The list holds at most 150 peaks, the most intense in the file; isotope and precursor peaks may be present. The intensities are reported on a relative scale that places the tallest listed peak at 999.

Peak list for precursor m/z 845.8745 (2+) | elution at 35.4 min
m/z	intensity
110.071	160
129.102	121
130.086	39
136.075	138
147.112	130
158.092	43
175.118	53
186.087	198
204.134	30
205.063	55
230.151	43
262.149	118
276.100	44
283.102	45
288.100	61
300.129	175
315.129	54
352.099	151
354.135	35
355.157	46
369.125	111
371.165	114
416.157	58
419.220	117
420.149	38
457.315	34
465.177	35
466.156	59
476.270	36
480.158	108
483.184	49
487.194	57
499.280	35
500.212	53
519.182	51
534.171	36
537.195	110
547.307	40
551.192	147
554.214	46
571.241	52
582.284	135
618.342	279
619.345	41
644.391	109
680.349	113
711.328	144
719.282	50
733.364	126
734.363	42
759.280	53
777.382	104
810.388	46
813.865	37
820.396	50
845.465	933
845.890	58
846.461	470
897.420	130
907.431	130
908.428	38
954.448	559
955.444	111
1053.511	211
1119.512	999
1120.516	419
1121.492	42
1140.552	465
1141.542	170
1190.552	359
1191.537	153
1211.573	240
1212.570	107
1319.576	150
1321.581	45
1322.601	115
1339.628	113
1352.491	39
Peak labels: y1 +K (147.112), y4 +NSA (419.220), y5 +Y (582.284), y6 +E (711.328), y7 +V (810.388), y8 +S (897.420), y9 +G (954.448), y10 +V (1053.511), y11 +S (1140.552), y12 +A (1211.573), y13 +Q (1339.628), b2 +M[Oxidation]G (205.063), b3 +M[Oxidation] (352.099), b4 +Q (480.158), b5 +A (551.192), y1-H2O (129.102), y1-NH3 (130.086), y13-NH3 (1322.601), b3-CH4SO (288.100), b4-CH4SO (416.157), b5-CH4SO (487.194), b5-NH3 (534.171), b7-H2O (719.282), p-CH4SO++ (813.865), Imm-Y (136.075), y9 13C (955.444), y12 13C (1212.570)
Likeliest peptide: M[Oxidation]GM[Oxidation]QASVGSVEYNSAK (confidence 0.99)
PTMs: oxidation on M1 and oxidation on M3; Mass error: +0.4 ppm; Matched intensity: 35%; Cleavages seen: 12 of 15; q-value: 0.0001; Source protein: Sialic acid-binding periplasmic protein SiaP (siaP, Q9KR64); Taxon: Vibrio cholerae; Residues whose order the peaks leave open: M1-G2, N13-A15

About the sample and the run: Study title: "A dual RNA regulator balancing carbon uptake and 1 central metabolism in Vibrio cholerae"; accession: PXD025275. The sample was obtained from Vibrio cholerae O1 biovar El Tor str. N16961. Anti-FLAG co-immunoprecipitation from mid-log LB cultures; SP3 cleanup, reduction, alkylation, trypsin digestion; nanoLC on Acclaim PepMap C18 (50 cm) coupled to Q Exactive Plus; Proteome Discoverer SequestHT search. Conditions of this sample: material: cell lysate immunoprecipitate; genotype: wild type with SPA-tagged vcdP over-expression plasmid; treatment: anti-FLAG pull-down; medium: LB; time: mid-log phase. Proteins were digested with trypsin. Spectra from Q Exactive Plus, fragmentation method HCD.